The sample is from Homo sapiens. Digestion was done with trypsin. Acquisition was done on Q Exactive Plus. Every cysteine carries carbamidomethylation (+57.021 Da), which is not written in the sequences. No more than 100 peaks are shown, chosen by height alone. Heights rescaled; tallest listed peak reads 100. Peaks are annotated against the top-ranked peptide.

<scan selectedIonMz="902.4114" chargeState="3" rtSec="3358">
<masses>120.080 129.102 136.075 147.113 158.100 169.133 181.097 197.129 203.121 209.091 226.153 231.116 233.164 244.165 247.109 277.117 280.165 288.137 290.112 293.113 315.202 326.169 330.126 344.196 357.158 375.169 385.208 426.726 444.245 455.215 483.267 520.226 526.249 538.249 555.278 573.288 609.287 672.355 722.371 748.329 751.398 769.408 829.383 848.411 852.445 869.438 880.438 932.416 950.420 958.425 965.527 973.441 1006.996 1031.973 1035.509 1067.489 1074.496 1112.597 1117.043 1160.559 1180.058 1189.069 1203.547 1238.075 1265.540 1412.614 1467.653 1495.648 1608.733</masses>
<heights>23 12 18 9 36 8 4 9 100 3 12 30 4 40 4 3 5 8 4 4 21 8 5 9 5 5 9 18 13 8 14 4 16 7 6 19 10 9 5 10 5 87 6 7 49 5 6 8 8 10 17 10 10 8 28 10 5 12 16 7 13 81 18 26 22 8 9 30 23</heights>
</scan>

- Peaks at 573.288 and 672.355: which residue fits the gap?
  Delta = 99.067; match: valine (V) (residue mass 99.068).

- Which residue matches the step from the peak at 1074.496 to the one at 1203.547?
  Taking the difference yields 129.051, in agreement with glutamate (E), residue mass 129.043.

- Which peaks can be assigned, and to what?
  203.121 a2, 769.408 y7, 1189.069 y21-H3PO4++, 852.445 y8-H3PO4, 244.165 y2, 1495.648 b13, 231.116 b2, 1035.509 y18-H3PO4++, 120.080 immonium F, 315.202 y3, 573.288 y5, 426.726 y8-H3PO4++, 136.075 immonium Y, 1203.547 b11, 965.527 y9-H3PO4, 1117.043 y19-H3PO4++, 526.249 internal PVEEA, 483.267 y9-H3PO4++, 444.245 y4, 1112.597 y10-H3PO4, 129.102 y1-H2O, 226.153 y2-H2O, 1006.996 y17-H3PO4++, 748.329 b13++, 1467.653 a13, 197.129 internal PV, 147.113 y1, 385.208 y7++, 672.355 y6, 288.137 b3, 455.215 internal PVEE, 169.133 internal PV-CO, 932.416 y8-H2O, 326.169 internal PVE, 950.420 y8, 848.411 b8, 1160.559 y20-H3PO4++, 555.278 y5-H2O, 1074.496 b10, 375.169 b4, 357.158 b4-H2O, 330.126 internal EEA, 751.398 y7-H2O, 520.226 b5-H2O, 293.113 internal EY, 277.117 internal EF

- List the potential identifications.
  MVGSYGPRPEEYEFLT[Phospho]PVEEAPK
Confidence: 0.99

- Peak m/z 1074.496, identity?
  m/z 1074.496, ion b10, the first 10 residues (MVGSYGPRPE), charge 1+.

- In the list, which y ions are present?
  y1, y2, y3, y4, y5, y6, y7 and y8.